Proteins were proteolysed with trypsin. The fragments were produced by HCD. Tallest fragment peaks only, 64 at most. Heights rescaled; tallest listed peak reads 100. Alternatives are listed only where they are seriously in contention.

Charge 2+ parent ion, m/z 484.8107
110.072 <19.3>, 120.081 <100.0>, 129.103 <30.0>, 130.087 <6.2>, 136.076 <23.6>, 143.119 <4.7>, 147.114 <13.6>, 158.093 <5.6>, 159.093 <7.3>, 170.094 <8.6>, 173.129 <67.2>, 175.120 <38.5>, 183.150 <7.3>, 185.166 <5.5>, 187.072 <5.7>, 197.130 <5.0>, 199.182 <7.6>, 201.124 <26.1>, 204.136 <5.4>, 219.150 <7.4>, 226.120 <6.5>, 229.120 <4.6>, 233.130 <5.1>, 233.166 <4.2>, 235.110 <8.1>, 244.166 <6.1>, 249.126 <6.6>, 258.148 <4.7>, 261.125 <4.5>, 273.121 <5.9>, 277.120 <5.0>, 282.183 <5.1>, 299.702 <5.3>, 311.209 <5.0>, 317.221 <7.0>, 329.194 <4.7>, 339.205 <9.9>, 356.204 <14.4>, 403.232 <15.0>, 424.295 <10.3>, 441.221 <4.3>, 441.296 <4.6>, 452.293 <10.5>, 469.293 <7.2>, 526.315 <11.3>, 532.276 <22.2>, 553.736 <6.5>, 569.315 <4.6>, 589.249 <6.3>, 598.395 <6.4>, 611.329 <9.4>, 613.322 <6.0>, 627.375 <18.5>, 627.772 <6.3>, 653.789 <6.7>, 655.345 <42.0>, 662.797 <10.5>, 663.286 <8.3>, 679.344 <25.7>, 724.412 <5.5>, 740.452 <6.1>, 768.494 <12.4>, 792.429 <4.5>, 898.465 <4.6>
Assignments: {"147.114": "y1 +K", "204.136": "y2 +G", "317.221": "y3 +I", "598.395": "y6 +PAL", "299.702": "y6++", "768.494": "y8 +IG", "441.296": "y9++ +I", "201.124": "b2 +SI", "129.103": "y1-H2O", "130.087": "y1-NH3", "173.129": "a2"}
Top candidate: SIIGPALIGK 0.85
Mods: none | Molecular formula: C45H81N11O12 | Precursor mass error: +0.2 ppm | Matched intensity: 24% | Measured neutral mass: 967.607 Da | Peptide ends: one end was not made by the enzyme | Residues the ladder does not order: I3-G4, P5-L7